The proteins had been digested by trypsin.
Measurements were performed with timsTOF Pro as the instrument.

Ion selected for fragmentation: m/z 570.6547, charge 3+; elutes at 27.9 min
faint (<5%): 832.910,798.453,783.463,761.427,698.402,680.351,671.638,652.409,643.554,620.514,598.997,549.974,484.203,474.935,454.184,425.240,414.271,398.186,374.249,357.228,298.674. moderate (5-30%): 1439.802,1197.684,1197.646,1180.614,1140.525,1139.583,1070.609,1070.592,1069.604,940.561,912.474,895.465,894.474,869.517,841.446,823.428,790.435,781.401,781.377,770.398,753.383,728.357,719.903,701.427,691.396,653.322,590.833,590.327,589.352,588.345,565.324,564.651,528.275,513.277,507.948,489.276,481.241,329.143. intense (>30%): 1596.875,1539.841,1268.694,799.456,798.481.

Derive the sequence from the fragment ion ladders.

The precursor has m/z 570.6547 and charge 3+, which gives a neutral mass of 1708.942 Da.

With water plus a proton (19.018) as the starting point, the y ladder from the C-terminus reads:
y 374.249: +355.231 = a gap, not read here
y 489.276: +115.027 = D
y 588.345: +99.069 = V
y 701.427: +113.082 = L/I
y 798.481: +97.054 = P
y 869.517: +71.036 = A
y 940.561: +71.044 = A
y 1069.604: +129.043 = E
y 1197.646: +128.042 = Q
y 1268.694: +71.048 = A
y 1539.841: +271.147 = a gap that fits D + R (order open)
y 1596.875: +57.034 = G
End of the y ladder to MH+: 113.07 = L/I

b series (read from the N-terminus; start 1.007, a proton):
b 770.398: +769.391 = a gap, not read here
b 841.446: +71.048 = A
b 912.474: +71.028 = A

Result: LG[gap 271.147]AQEAAPLVD[gap 355.231], incomplete where a mass is shown. Read L as L or I.

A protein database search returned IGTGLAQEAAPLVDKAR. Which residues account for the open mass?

271.147: TGL, 271.153 by calculation
355.231: KAR, 355.233 by calculation
Total: 1708.947 Da calculated, 1708.942 Da from the precursor.

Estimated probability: 99%
Fragment matches:
329.143 int(AQE)
357.228 y3-17
374.249 y3
425.240 int(PLVD)
489.276 y4
564.651 prec-18(3+)
588.345 y5
590.327 y11-18(2+)
691.396 y13(2+)
701.427 y6
719.903 y14(2+)
753.383 b8-17
761.427 y15-18(2+)
770.398 b8
790.435 y16-17(2+)
798.481 y7
823.428 b9-18
841.446 b9
869.517 y8
894.474 b10-18
912.474 b10
940.561 y9
1069.604 y10
1180.614 y11-17
1197.646 y11
1268.694 y12
1539.841 y15
1596.875 y16